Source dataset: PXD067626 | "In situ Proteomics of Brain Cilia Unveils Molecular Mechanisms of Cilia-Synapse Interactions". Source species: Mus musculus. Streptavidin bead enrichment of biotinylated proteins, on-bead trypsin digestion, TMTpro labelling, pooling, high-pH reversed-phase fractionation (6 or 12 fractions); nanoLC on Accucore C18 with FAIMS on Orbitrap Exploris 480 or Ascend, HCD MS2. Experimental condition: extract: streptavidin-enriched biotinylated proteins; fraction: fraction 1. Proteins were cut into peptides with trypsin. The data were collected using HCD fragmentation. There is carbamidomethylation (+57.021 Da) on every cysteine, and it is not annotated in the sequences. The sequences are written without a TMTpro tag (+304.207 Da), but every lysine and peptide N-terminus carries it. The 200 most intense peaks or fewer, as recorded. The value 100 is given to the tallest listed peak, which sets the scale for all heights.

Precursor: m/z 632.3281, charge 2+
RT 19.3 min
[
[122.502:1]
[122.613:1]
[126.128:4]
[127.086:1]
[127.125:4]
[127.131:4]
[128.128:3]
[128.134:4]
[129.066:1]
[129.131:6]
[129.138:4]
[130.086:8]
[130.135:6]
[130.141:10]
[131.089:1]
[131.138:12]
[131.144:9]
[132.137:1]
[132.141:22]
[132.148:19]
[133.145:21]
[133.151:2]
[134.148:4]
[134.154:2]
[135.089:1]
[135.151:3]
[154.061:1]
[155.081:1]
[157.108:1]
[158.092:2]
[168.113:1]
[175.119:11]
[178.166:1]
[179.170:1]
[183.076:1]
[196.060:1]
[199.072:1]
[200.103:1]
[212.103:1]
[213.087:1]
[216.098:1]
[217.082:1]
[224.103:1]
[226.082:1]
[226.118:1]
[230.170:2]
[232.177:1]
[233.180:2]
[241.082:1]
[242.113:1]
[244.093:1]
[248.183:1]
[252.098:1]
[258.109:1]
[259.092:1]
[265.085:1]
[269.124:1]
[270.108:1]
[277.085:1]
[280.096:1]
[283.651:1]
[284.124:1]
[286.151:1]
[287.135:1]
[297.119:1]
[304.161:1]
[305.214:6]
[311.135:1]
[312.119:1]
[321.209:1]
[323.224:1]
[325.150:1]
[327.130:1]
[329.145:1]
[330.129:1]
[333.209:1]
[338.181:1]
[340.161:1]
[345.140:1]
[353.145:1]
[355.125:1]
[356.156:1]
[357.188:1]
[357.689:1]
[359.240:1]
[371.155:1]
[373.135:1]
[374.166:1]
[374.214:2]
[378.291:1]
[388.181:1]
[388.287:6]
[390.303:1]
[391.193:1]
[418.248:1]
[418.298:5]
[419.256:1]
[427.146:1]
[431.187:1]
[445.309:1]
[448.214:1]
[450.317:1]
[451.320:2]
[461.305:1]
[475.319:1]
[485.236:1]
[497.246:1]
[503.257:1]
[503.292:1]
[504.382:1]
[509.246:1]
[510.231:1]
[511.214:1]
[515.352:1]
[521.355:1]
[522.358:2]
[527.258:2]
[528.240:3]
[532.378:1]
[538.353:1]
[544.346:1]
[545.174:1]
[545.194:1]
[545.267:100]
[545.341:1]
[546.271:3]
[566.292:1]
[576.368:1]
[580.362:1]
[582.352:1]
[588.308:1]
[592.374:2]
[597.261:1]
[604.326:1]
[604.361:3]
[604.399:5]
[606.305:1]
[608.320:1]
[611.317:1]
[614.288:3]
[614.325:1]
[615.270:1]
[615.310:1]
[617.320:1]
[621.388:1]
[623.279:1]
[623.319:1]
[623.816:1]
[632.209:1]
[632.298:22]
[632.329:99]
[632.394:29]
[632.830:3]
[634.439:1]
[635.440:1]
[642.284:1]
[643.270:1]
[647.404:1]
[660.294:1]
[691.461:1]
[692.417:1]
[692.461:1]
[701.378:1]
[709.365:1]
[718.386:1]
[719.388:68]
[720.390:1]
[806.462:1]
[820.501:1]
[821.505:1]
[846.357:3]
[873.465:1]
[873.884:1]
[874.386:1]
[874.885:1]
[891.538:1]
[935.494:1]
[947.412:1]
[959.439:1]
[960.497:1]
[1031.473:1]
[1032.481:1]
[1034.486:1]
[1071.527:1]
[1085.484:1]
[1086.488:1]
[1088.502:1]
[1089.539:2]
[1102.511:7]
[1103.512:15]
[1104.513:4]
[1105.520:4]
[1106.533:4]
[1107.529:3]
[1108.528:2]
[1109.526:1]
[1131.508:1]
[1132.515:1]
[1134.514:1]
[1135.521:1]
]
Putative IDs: {"LGEDPGSER": 0.99}
PTMs: only the fixed ones; Elemental formula: C46[13C]7H87N13[15N]2O20; Precursor error: -0.9 ppm; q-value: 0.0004; Neutral mass: 1262.642 Da; Order not shown by the fragments: none
Peaks accounted for: 545.27 = y5; 632.33 = precursor²⁺; 719.39 = b4; 132.14 = reporter ion; 133.15 = reporter ion; 132.15 = reporter ion; 131.14 = reporter ion; 175.12 = y1; 130.14 = reporter ion; 131.14 = reporter ion; 130.14 = reporter ion; 129.13 = reporter ion; 305.21 = whole tag; 418.30 = b1; 134.15 = reporter ion; 127.13 = reporter ion; 127.13 = reporter ion; 128.13 = reporter ion; 129.14 = reporter ion; 126.13 = reporter ion; 528.24 = y5-NH3; 128.13 = reporter ion; 546.27 = y5+i; 632.83 = precursor²⁺+i; 846.36 = y8; 604.36 = b3; 135.15 = reporter ion; 1089.54 = b8; 158.09 = y1-NH3; 133.15 = reporter ion; 134.15 = reporter ion; 527.26 = y5-H2O; 623.32 = precursor-H2O²⁺; 660.29 = y6; 213.09 = int(DP); 390.30 = a1; 873.47 = b6; 371.16 = int(PGSE); 475.32 = b2; 720.39 = b4+i; 286.15 = y2-H2O; 155.08 = int(PG); 960.50 = b7; 157.11 = y1-H2O; 217.08 = int(SE); 287.14 = y2-NH3; 216.10 = y4-NH3²⁺; 643.27 = y6-NH3; 576.37 = a3; 242.11 = int(PGS); 623.82 = precursor-H2O²⁺+i; 701.38 = b4-H2O; 374.17 = y3-NH3; 391.19 = y3; 448.21 = y4; 304.16 = y2; 224.10 = int(PGS-H2O); 642.28 = y6-H2O; 1071.53 = b8-H2O; 132.14 = reporter ion; 127.09 = int(PG-CO); 431.19 = y4-NH3; 270.11 = int(DPG); 199.07 = int(SE-H2O)